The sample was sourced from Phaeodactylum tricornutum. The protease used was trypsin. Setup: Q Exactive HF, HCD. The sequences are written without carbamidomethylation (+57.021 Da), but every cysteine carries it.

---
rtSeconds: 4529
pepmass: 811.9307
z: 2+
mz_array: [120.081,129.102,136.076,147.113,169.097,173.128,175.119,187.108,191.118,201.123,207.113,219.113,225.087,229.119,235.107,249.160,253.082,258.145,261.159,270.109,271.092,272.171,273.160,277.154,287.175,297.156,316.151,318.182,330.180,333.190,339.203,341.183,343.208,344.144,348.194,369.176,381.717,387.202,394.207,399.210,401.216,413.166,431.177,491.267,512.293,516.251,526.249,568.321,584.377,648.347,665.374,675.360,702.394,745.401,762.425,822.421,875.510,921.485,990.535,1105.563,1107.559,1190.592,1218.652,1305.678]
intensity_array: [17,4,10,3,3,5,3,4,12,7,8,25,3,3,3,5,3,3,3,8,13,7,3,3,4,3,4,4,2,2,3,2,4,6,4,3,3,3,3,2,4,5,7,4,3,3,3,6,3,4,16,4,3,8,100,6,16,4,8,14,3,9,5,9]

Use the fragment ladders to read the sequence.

Precursor: m/z 811.9307; charge: 2+; neutral mass: 1621.847 Da.

From the C-terminus, the y series, with water plus one proton (19.018) as its origin:
y1 175.119: +156.101 = R
y2 272.171: +97.052 = P
y3 343.208: +71.037 = A
y5 568.321: +225.113 = a gap, perhaps P + Q
y6 665.374: +97.053 = P
y7 762.425: +97.051 = P
y8 875.510: +113.085 = L/I
y9 990.535: +115.025 = D
y10 1105.563: +115.028 = D
y11 1218.652: +113.089 = L/I
y12 1305.678: +87.026 = S
Step from the final y ion to the whole peptide (MH+): 317.18 = an unassigned stretch

b-ion ladder, read starting at the N-terminus, from a single proton (1.007):
b2 219.113: +218.106 = a gap, perhaps A + F
b3 318.182: +99.069 = V

Result: {218.106}VSLDDLPP{225.113}APR, incomplete where a mass is shown. L is written for L/I.

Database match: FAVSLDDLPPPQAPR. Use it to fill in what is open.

Gap 218.106 -> FA (218.106)
Gap 225.113 -> PQ (225.111)
Whole peptide: calculated 1621.846 Da, measured 1621.847.

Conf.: 0.99
Annotated peaks: 120.08 is imm(F), 169.10 is internal AP, 173.13 is internal SL-CO, 175.12 is y_1, 187.11 is internal VS, 191.12 is a_2, 201.12 is internal SL, 219.11 is b_2, 229.12 is internal LD, 258.15 is internal AVS, 272.17 is y_2, 297.16 is internal PQA, 316.15 is internal SLD, 318.18 is b_3, 343.21 is y_3, 344.14 is internal LDD, 381.72 is y_7^2, 387.20 is b_4-H2O, 394.21 is internal PPQA, 431.18 is internal SLDD, 568.32 is y_5, 648.35 is y_6-NH3, 665.37 is y_6, 745.40 is y_7-NH3, 762.43 is y_7, 875.51 is y_8, 990.54 is y_9, 1105.56 is y_10, 1218.65 is y_11, 1305.68 is y_12